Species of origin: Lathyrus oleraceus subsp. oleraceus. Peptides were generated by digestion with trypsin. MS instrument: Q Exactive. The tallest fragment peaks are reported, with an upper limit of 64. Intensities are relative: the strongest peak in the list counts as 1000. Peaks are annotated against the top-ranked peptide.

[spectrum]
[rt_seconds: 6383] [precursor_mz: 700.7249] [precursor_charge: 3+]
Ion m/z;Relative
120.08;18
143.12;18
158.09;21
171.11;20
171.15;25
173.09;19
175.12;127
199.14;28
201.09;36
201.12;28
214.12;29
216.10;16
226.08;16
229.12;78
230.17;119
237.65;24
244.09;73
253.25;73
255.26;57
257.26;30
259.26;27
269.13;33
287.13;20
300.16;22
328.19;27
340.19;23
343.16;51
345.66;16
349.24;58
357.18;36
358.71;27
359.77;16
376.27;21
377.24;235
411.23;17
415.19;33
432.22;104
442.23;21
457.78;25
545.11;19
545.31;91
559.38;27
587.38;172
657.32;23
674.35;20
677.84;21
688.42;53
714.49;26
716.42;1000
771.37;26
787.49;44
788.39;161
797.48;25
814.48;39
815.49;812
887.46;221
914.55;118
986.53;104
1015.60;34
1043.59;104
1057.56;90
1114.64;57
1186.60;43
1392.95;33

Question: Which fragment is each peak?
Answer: 120.08 imm F | 143.12 internal AV-28 | 158.09 y1-17 | 171.11 internal AV | 171.15 internal VV-28 | 173.09 internal EA-28 | 175.12 y1 | 199.14 internal VV | 201.09 internal EA | 201.12 internal EV-28 | 214.12 internal VN | 216.10 internal NE-28 | 226.08 internal NE-18 | 229.12 internal EV | 230.17 whole tag | 244.09 internal NE | 287.13 y2-17 | 300.16 internal VEA | 328.19 internal EVV | 340.19 internal PLE | 343.16 internal VNE | 349.24 a1 | 357.18 internal NEI | 377.24 b1 | 415.19 y4-17 | 432.22 y4 | 545.31 y5 | 559.38 a3 | 587.38 b3 | 657.32 y6-17 | 674.35 y6 | 688.42 a4 | 716.42 b4 | 771.37 y7-17 | 787.49 a5 | 788.39 y7 | 797.48 b5-18 | 815.49 b5 | 887.46 y8 | 914.55 b6 | 986.53 y9 | 1015.60 a7 | 1043.59 b7 | 1057.56 y10 | 1114.64 b8 | 1186.60 y11

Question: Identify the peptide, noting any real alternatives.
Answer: [TMT6plex]-FPLEVVEAVVNEIGAER, probability 0.99

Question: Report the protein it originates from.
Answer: 12-oxophytodienoate reductase 11 (PsOPR4, Q76FR8, Pisum sativum), residues 208 to 224 (other genes whose proteins hold it: 1).